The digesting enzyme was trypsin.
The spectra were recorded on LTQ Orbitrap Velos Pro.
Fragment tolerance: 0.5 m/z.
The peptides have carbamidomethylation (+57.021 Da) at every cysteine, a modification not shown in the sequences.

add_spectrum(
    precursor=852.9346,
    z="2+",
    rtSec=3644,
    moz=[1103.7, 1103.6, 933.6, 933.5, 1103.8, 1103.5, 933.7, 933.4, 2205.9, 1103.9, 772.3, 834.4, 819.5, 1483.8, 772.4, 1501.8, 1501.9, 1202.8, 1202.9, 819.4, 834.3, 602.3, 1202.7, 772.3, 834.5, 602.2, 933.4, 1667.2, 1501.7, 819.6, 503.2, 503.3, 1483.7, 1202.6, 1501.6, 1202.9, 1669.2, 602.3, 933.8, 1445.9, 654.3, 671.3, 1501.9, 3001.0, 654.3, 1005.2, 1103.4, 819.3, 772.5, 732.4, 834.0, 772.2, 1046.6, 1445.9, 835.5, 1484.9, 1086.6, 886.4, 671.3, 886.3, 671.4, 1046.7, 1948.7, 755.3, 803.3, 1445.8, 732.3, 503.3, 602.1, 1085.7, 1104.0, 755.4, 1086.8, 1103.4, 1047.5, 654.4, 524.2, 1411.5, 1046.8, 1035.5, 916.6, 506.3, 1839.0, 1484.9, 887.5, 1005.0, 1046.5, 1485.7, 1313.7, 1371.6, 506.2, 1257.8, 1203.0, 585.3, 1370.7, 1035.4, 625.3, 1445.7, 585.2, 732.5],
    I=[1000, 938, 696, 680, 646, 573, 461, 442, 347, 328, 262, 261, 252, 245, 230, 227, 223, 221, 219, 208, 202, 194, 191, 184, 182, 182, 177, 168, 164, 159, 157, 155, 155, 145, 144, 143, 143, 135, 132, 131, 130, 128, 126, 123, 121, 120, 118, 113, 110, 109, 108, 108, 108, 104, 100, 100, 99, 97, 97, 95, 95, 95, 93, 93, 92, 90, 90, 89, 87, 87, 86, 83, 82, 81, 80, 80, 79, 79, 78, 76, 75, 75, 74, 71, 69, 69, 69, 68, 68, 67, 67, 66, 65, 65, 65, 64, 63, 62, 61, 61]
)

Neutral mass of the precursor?
1703.855 Da, from (m/z − 1.00728) × 2.

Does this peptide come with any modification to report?
No, there is none to report.

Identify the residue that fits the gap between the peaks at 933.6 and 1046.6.
The spacing of 113.0 matches leucine or isoleucine (L/I), whose residue mass is 113.1.

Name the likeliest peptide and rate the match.
1) VCDQVGINSNTSLIGK (confidence 0.99)

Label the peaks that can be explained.
y7+ at 732.4 | y8+ at 819.5 | y9+ at 933.6 | y10+ at 1046.6 | y10++ at 524.2 | y11+ at 1103.7 | y12+ at 1202.8 | y14+ at 1445.9 | b4+ at 503.2 | b5+ at 602.3 | b7+ at 772.3 | b8+ at 886.4 | b14+ at 1501.8 | y9-NH3+ at 916.6 | y11-H2O+ at 1085.7 | y11-NH3+ at 1086.6 | y13-NH3+ at 1313.7 | b5-NH3+ at 585.3 | b7-NH3+ at 755.3 | b12-H2O+ at 1257.8 | b13-H2O+ at 1370.7 | b13-NH3+ at 1371.6 | b14-H2O+ at 1483.8 | b8+ iso1 at 887.5 | b14-H2O+ iso1 at 1484.9

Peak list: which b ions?
b4, b5, b7, b8 and b14.

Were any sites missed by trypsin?
Missed cleavages: none.